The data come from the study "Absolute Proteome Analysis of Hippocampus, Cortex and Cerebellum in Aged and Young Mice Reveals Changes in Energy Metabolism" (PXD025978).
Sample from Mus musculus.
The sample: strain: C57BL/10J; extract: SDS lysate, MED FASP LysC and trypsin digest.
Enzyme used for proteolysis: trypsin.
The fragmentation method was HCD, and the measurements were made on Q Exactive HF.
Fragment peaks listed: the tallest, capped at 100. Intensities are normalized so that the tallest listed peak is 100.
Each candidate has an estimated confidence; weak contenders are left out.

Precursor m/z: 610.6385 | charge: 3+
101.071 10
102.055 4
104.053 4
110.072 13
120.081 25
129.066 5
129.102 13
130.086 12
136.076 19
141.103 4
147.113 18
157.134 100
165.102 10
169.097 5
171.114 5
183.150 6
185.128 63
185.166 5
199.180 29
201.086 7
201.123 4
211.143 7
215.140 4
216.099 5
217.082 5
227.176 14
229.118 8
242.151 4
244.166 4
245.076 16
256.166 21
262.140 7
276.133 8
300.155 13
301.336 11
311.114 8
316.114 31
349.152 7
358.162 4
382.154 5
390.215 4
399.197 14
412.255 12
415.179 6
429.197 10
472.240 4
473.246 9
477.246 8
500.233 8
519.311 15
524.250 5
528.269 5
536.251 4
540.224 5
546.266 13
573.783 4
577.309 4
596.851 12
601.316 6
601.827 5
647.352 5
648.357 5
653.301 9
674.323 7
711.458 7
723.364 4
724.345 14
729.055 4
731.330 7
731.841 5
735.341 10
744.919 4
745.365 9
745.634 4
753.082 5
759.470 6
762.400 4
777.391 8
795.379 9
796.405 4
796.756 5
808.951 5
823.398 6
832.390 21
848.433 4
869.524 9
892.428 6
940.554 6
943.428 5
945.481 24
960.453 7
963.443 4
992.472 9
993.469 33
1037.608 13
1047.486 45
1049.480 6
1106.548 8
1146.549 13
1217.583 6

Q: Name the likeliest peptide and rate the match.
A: ALALDEAVSQSAQFHDK
Estimated probability: 99%

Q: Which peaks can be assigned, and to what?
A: 157.134 [a2] | 185.128 [b2] | 1047.486 [y9] | 316.114 [internal-DEA] | 120.081 [imm F] | 256.166 [b3] | 832.390 [y7] | 147.113 [y1] | 399.197 [y3] | 129.102 [y1-H2O] | 300.155 [internal-ALD] | 1146.549 [y10] | 110.072 [imm H] | 546.266 [y4] | 130.086 [y1-NH3] | 101.071 [imm Q] | 429.197 [internal-ALDE] | 745.365 [y6] | 960.453 [y8] | 674.323 [y5] | 731.330 [y13^2] | 262.140 [y2] | 415.179 [internal-DEAV] | 1217.583 [y11] | 823.398 [y15^2] | 943.428 [y8-NH3] | 524.250 [y9^2] | 573.783 [y10^2] | 102.055 [imm E] | 358.162 [internal-LDE]

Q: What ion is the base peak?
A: At m/z 157.134 the ion is a2, which denotes the first 2 residues (AL), charge 1+, minus CO.

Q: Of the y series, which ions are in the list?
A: y1, y2, y3, y4, y5, y6, y7, y8, y9, y10, y11, y13 and y15.